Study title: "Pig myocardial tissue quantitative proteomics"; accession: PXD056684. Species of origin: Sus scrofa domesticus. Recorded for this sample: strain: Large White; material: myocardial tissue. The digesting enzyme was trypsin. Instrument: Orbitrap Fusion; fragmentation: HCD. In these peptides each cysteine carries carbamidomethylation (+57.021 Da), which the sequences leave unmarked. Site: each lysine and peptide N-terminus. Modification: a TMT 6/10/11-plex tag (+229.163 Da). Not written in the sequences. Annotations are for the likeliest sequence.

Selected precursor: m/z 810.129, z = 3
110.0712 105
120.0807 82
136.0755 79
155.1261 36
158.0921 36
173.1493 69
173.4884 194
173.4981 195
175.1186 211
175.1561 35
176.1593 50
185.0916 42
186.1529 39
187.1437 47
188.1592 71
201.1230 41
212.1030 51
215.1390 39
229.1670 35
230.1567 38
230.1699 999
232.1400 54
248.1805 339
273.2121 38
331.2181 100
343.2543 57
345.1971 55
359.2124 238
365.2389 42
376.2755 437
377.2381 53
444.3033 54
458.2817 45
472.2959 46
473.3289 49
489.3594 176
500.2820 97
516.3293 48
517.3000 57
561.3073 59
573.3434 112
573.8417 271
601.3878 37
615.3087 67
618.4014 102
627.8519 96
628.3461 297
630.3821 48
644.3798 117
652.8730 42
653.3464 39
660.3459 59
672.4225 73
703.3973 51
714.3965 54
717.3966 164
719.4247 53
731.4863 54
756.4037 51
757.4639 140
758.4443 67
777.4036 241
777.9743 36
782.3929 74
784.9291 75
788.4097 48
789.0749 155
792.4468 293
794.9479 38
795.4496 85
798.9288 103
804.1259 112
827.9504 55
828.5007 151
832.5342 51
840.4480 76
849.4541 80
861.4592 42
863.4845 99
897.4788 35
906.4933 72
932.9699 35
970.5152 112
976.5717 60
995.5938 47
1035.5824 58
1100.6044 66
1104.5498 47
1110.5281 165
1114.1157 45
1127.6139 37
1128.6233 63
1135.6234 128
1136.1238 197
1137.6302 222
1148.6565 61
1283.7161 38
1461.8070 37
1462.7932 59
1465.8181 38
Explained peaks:
intact tag	230.1699
y1	376.2755
b6^2+	573.8417
b1	359.2124
y2	489.3594
b9^2+	717.3966
precursor-H2O^3+	804.1259
b13^2+	970.5152
b10^2+	798.9288
y3	618.4014
a1	331.2181
b11^2+	849.4541
imm(Y)	136.0755
b11-H2O^2+	840.4480
b3	561.3073
y14^2+	1035.5824
y4	731.4863
y5	832.5342
b5^2+	516.3293
y6	995.5938
b8^2+	652.8730
b12-NH3^2+	897.4788
Rank 1: ETTIKDTGEYTLELK - 0.99
Modifications: only the fixed ones | Calculated mass: 2427.3717 Da | Matched intensity: 35% | Bonds covered: 11 of 14 | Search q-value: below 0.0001 | Residues the ladder does not order: I4-K5, T7-G8